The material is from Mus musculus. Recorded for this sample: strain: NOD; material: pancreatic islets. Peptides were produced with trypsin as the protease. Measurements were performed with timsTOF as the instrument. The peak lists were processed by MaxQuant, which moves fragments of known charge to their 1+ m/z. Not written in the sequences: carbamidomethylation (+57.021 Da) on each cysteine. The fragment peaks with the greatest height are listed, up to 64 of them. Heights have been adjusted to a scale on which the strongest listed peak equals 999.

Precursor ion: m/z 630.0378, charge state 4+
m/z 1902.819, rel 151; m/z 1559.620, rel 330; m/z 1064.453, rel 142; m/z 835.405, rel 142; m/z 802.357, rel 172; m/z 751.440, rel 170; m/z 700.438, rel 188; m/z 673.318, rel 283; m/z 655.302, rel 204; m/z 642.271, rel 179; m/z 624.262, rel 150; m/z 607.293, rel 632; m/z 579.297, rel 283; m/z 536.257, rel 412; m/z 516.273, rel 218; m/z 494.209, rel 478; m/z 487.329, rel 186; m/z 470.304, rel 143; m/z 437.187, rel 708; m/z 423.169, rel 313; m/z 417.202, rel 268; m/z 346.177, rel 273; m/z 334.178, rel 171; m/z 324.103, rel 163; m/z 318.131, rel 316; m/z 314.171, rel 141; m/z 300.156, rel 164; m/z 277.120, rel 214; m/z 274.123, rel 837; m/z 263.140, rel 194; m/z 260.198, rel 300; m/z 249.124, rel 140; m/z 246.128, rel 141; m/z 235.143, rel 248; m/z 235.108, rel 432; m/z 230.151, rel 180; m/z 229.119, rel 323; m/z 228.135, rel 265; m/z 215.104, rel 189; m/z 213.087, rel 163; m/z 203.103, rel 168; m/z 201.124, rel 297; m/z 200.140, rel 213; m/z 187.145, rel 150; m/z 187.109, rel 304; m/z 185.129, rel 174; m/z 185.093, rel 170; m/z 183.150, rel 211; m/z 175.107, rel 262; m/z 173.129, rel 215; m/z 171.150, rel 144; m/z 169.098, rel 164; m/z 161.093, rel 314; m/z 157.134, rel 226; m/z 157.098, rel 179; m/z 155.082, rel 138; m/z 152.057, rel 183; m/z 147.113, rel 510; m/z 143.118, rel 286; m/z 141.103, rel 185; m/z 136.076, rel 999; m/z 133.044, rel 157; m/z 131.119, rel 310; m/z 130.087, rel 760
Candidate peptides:
#1 TTDVVVAGEFDQGSDEENVQVLK, carrying a calcium ion in place of two protons (+37.947 Da) at an undetermined site (40%)
Fragment assignments:
m/z 1902.819, rel 151, id y17; m/z 1559.620, rel 330, id b15; m/z 1064.453, rel 142, id n/a; m/z 835.405, rel 142, id n/a; m/z 802.357, rel 172, id n/a; m/z 751.440, rel 170, id n/a; m/z 700.438, rel 188, id y6; m/z 673.318, rel 283, id n/a; m/z 655.302, rel 204, id n/a; m/z 642.271, rel 179, id n/a; m/z 624.262, rel 150, id n/a; m/z 607.293, rel 632, id n/a; m/z 579.297, rel 283, id n/a; m/z 536.257, rel 412, id n/a; m/z 516.273, rel 218, id b5; m/z 494.209, rel 478, id n/a; m/z 487.329, rel 186, id y4; m/z 470.304, rel 143, id y4-NH3; m/z 437.187, rel 708, id n/a; m/z 423.169, rel 313, id n/a; m/z 417.202, rel 268, id b4; m/z 346.177, rel 273, id n/a; m/z 334.178, rel 171, id n/a; m/z 324.103, rel 163, id n/a; m/z 318.131, rel 316, id b3; m/z 314.171, rel 141, id int. DVV; m/z 300.156, rel 164, id n/a; m/z 277.120, rel 214, id n/a; m/z 274.123, rel 837, id n/a; m/z 263.140, rel 194, id n/a; m/z 260.198, rel 300, id y2; m/z 249.124, rel 140, id n/a; m/z 246.128, rel 141, id n/a; m/z 235.143, rel 248, id n/a; m/z 235.108, rel 432, id n/a; m/z 230.151, rel 180, id n/a; m/z 229.119, rel 323, id n/a; m/z 228.135, rel 265, id int. VAG; m/z 215.104, rel 189, id n/a; m/z 213.087, rel 163, id n/a; m/z 203.103, rel 168, id b2; m/z 201.124, rel 297, id n/a; m/z 200.140, rel 213, id n/a; m/z 187.145, rel 150, id n/a; m/z 187.109, rel 304, id n/a; m/z 185.129, rel 174, id n/a; m/z 185.093, rel 170, id b2-H2O; m/z 183.150, rel 211, id n/a; m/z 175.107, rel 262, id a2; m/z 173.129, rel 215, id n/a; m/z 171.150, rel 144, id n/a; m/z 169.098, rel 164, id n/a; m/z 161.093, rel 314, id n/a; m/z 157.134, rel 226, id n/a; m/z 157.098, rel 179, id n/a; m/z 155.082, rel 138, id n/a; m/z 152.057, rel 183, id n/a; m/z 147.113, rel 510, id y1; m/z 143.118, rel 286, id n/a; m/z 141.103, rel 185, id n/a; m/z 136.076, rel 999, id n/a; m/z 133.044, rel 157, id n/a; m/z 131.119, rel 310, id n/a; m/z 130.087, rel 760, id y1-NH3